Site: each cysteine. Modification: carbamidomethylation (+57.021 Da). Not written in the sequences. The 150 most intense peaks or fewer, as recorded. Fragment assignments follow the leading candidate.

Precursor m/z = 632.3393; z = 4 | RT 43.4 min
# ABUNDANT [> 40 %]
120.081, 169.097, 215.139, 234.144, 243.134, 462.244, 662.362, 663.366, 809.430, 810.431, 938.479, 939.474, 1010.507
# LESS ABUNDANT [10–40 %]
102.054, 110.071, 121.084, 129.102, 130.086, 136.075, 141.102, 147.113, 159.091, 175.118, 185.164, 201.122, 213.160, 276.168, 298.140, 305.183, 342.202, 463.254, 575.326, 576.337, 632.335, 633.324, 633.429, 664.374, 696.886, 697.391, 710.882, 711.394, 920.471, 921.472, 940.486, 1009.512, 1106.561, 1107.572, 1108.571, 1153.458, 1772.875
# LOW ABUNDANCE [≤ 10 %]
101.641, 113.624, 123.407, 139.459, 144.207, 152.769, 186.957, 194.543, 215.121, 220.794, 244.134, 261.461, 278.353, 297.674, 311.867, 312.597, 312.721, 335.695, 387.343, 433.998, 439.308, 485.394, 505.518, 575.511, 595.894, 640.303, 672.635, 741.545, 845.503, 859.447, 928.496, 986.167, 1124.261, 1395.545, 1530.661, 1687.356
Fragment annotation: 102.054 is imm E, 120.081 is b2-NH3(2+), 159.091 is imm W, 175.118 is y1, 276.168 is y2, 298.140 is int. PAE, 462.244 is y3, 575.326 is y4, 632.335 is p(4+), 662.362 is y5, 663.366 is y5 13C, 664.374 is y5 13C2, 710.882 is b15(2+), 809.430 is y6, 810.431 is y6 13C, 859.447 is b18(2+), 920.471 is y7-H2O, 921.472 is y7-H2O 13C, 938.479 is y7, 939.474 is y7 13C, 1009.512 is y8, 1106.561 is y9, 1107.572 is y9 13C, 1108.571 is y9 13C2
Putative peptide: VRAGGPGLERAEAGVPAEFSIWTR
Posterior probability: 0.90
Other possibilities: n/a
Theoretical neutral mass: 2525.3139 Da
Error: +5.6 ppm
Explained intensity: 46%
Cleavages seen: 9 of 23
Taxon: Homo sapiens
Residues whose order the peaks leave open: V1-V15

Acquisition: Sample species: Homo sapiens. Digested with trypsin. The data were collected using HCD fragmentation.